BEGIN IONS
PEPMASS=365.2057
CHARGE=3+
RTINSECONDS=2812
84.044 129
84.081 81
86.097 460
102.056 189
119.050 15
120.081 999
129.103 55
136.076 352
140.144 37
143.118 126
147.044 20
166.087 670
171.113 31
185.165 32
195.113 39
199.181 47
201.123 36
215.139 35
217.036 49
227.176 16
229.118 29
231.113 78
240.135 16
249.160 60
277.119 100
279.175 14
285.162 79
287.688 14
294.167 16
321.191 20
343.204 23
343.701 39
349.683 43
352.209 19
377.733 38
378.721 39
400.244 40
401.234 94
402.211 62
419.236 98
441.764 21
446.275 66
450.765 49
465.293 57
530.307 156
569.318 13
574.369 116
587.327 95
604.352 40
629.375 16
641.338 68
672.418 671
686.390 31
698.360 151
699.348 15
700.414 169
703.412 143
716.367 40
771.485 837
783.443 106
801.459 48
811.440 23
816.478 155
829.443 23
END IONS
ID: RSTGKGIVEF
Confidence in the match: 99%
Precursor mass error: +2.3 ppm; Share of listed intensity explained: 53%; Backbone bonds with an ion: 6 of 9; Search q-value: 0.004; Source protein: Splicing factor, proline- and glutamine-rich (SFPQ, P23246); Residues: 409-418; Protein's organism: Homo sapiens
Marked peaks: 84.044: E-18 immonium | 84.081: K-17 immonium | 86.097: L/I immonium | 102.056: E immonium | 120.081: F immonium | 166.087: y1 | 277.119: y2-18 | 285.162: b6-18^2 | 294.167: b6^2 | 400.244: b8^2 | 402.211: b4 | 530.307: b5 | 569.318: b6-18 | 587.327: b6 | 672.418: a7 | 700.414: b7

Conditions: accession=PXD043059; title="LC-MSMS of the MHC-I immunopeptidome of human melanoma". Sample species: Homo sapiens. Recorded for this sample: extract: MHC class I immunoprecipitated peptides. Protease: none. Acquisition was done on orbitrap.